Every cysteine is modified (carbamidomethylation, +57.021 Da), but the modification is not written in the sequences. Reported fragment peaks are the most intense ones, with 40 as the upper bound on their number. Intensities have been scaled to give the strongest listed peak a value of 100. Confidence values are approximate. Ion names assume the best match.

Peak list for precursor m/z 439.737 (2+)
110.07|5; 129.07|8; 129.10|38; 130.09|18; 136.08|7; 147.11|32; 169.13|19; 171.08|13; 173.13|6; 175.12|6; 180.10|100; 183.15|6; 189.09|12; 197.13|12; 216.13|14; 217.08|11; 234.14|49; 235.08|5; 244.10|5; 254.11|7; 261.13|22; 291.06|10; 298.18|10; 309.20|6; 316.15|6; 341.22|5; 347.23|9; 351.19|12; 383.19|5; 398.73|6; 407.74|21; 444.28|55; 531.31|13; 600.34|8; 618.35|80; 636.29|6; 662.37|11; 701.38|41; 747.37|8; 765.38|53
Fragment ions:
  147.11 y1 +K
  234.14 y2 +S
  347.23 y3 +L
  444.28 y4 +P
  531.31 y5 +S
  618.35 y6 +S
  765.38 y7 +M[Oxidation]
  383.19 y7++
  261.13 b2 +IM[Oxidation]
  129.10 y1-H2O
  130.09 y1-NH3
  216.13 y2-H2O
  600.34 y6-H2O
  701.38 y7-CH4SO
  747.37 y7-H2O
  351.19 y7-CH4SO++
  197.13 b2-CH4SO
  407.74 prec-CH4SO++
  235.08 M[Oxidation]S internal
  298.18 SPL internal
Possible peptides: {"IM[Oxidation]SSPLSK": "high"}
Formula: C37H67N9O13S | Share of listed intensity explained: 66% | Neutral mass: 877.459 Da | Order not shown by the fragments: none

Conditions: Sample: Mus musculus. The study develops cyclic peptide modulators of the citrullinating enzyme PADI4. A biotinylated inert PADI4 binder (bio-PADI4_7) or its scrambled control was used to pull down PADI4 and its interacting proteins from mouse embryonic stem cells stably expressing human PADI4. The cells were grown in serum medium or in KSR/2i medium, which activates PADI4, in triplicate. Protease: trypsin. Instrument: Q Exactive (fragmentation by HCD).